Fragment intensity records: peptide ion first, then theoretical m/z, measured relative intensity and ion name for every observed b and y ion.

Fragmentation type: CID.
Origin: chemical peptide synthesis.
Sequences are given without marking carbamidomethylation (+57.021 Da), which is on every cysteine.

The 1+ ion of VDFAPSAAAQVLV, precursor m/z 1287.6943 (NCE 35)
688.330 2 b7
759.367 6 b8
830.404 11 b9
855.493 26 y9
926.531 5 y10
958.463 22 b10
1057.531 100 b11
1073.599 3 y11
1170.615 67 b12
1188.626 3 y12

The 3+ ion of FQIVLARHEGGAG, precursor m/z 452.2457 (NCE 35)
276.134 23 b2
389.218 3 b3
390.162 2 y5
434.225 6 y9²⁺
483.288 16 b8²⁺
488.287 1 b4
540.301 100 y11²⁺
547.809 1 b9²⁺
576.320 1 b10²⁺
604.331 22 y12²⁺
640.349 6 b12²⁺
867.443 1 y9

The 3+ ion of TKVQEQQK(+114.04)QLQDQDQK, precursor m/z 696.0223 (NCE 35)
229.142 2 b4²⁺
230.150 13 b2
259.632 2 y4²⁺
275.171 22 y2
293.663 2 b5²⁺
317.146 1 y5²⁺
329.218 7 b3
381.175 4 y6²⁺
390.198 10 y3
421.722 2 b7²⁺
437.717 1 y7²⁺
457.277 11 b4
501.746 13 y8²⁺
518.257 28 y4
542.791 15 b8²⁺
586.320 16 b5
606.820 18 b9²⁺
622.815 17 y9²⁺
633.284 85 y5
663.362 45 b10²⁺
686.844 78 y10²⁺
714.378 10 b6
727.392 29 b11²⁺
750.874 5 y11²⁺
761.342 21 y6
784.905 33 b12²⁺
815.395 13 y12²⁺
842.437 16 b7
848.934 5 b13²⁺
874.427 39 y7
879.424 13 y13²⁺
906.448 100 b14²⁺
928.958 69 y14²⁺
970.477 23 b15²⁺
993.006 1 y15²⁺
1002.485 13 y8
1084.575 4 b8
1212.633 4 b9
1325.717 1 b10

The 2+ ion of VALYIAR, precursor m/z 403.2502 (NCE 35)
171.113 38 b2
175.119 2 y1
246.156 7 y2
284.197 18 b3
318.197 25 y5²⁺
359.240 24 y3
447.260 9 b4
522.303 53 y4
560.344 4 b5
631.381 2 b6
635.388 100 y5
706.425 11 y6

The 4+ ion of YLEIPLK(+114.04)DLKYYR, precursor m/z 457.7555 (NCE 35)
175.119 1 y1
251.126 2 y3²⁺
277.155 13 b2
315.174 2 y4²⁺
338.182 1 y2
367.201 1 y7³⁺
371.716 100 y5²⁺
404.896 1 y8³⁺
406.197 14 b3
429.229 12 y6²⁺
437.247 69 y9³⁺
443.259 15 b10³⁺
474.942 5 y10³⁺
486.282 2 b7²⁺
501.246 10 y3
517.956 14 y11³⁺
519.281 16 b4
543.795 28 b8²⁺
550.298 31 y7²⁺
551.968 1 b12³⁺
555.651 15 y12³⁺
606.840 18 y8²⁺
616.334 6 b5
629.341 1 y4
655.367 45 y9²⁺
711.909 4 y10²⁺
729.418 1 b6

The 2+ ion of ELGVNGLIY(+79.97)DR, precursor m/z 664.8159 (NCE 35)
243.134 3 b2
290.146 5 y2
300.155 2 b3
399.224 5 b4
465.708 1 y7²⁺
513.267 3 b5
515.242 9 y8²⁺
533.176 53 y3
543.753 15 y9²⁺
570.288 2 b6
600.295 5 y10²⁺
646.260 100 y4
683.372 6 b7
759.344 10 y5
796.456 7 b8
816.365 29 y6
930.408 38 y7
1029.476 2 y8
1039.486 3 b9
1086.498 9 y9
1154.513 3 b10
1199.582 2 y10

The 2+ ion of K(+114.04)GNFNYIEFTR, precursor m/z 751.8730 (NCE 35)
276.167 12 y2
300.167 12 b2
414.210 13 b3
414.716 2 y6²⁺
423.235 49 y3
471.738 4 y7²⁺
476.238 1 b7²⁺
545.272 3 y8²⁺
552.278 100 y4
561.278 21 b4
602.293 7 y9²⁺
614.293 3 b9²⁺
630.804 1 y10²⁺
664.817 3 b10²⁺
665.362 74 y5
675.321 19 b5
828.425 53 y6
838.384 30 b6
942.468 57 y7
951.468 43 b7
1080.511 29 b8
1089.536 36 y8
1203.579 39 y9
1227.579 15 b9
1260.601 12 y10
1328.627 9 b10

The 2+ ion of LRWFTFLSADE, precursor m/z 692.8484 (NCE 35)
263.087 28 y2
270.192 6 b2
334.124 8 y3
421.157 28 y4
456.272 4 b3
482.774 4 b7²⁺
526.290 14 b8²⁺
534.241 26 y5
561.808 26 b9²⁺
603.340 24 b4
619.322 44 b10²⁺
636.306 34 y10²⁺
681.309 10 y6
704.388 18 b5
782.357 14 y7
851.456 36 b6
929.425 4 y8
964.540 100 b7
1051.572 30 b8
1115.504 6 y9
1122.609 42 b9
1237.636 12 b10

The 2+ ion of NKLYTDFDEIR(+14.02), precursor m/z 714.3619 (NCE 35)
243.145 10 b2
302.219 11 y2
356.229 23 b3
431.261 9 y3
519.293 20 b4
546.288 4 y4
620.340 5 b5
657.340 10 y10²⁺
693.357 18 y5
735.367 8 b6
808.384 14 y6
882.436 2 b7
909.431 45 y7
997.463 9 b8
1072.495 100 y8
1126.505 14 b9
1185.579 63 y9
1239.589 3 b10

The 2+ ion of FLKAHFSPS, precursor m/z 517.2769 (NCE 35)
203.103 57 y2
261.160 8 b2
290.135 14 y3
299.179 4 b5²⁺
372.713 2 b6²⁺
387.201 10 y7²⁺
389.255 4 b3
416.229 9 b7²⁺
437.203 8 y4
443.743 10 y8²⁺
460.292 13 b4
464.756 44 b8²⁺
574.262 7 y5
597.351 25 b5
645.299 13 y6
744.419 31 b6
773.394 43 y7
831.451 100 b7
886.478 2 y8
928.504 2 b8

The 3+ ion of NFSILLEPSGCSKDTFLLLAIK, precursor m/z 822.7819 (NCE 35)
262.119 5 b2
331.234 11 y3
349.151 2 b3
409.281 1 y7²⁺
444.318 11 y4
462.235 4 b4
557.402 7 y5
575.319 7 b5
581.366 4 y10²⁺
624.882 2 y11²⁺
670.486 8 y6
688.403 14 b6
704.897 3 y12²⁺
733.408 6 y13²⁺
774.872 4 b14²⁺
776.924 5 y14²⁺
889.971 54 y16²⁺
898.930 2 b16²⁺
918.602 3 y8
946.514 71 y17²⁺
955.472 3 b17²⁺
1003.056 90 y18²⁺
1012.014 4 b18²⁺
1033.629 4 y9
1058.552 2 b10
1059.598 42 y19²⁺
1068.556 4 b19²⁺
1103.114 100 y20²⁺
1104.074 29 b20²⁺
1160.616 5 b21²⁺
1161.724 3 y10
1176.648 1 y21²⁺

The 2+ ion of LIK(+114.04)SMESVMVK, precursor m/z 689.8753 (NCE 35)
227.175 3 b2
246.181 3 y2
377.222 7 y3
412.206 1 y7²⁺
469.313 37 b3
476.290 3 y4
556.345 3 b4
563.322 9 y5
567.288 3 b9²⁺
576.791 100 y9²⁺
633.333 30 y10²⁺
816.428 4 b6
823.405 11 y7
903.460 1 b7
910.437 65 y8
1002.529 6 b8
1133.569 4 b9
1152.575 15 y9
1232.638 9 b10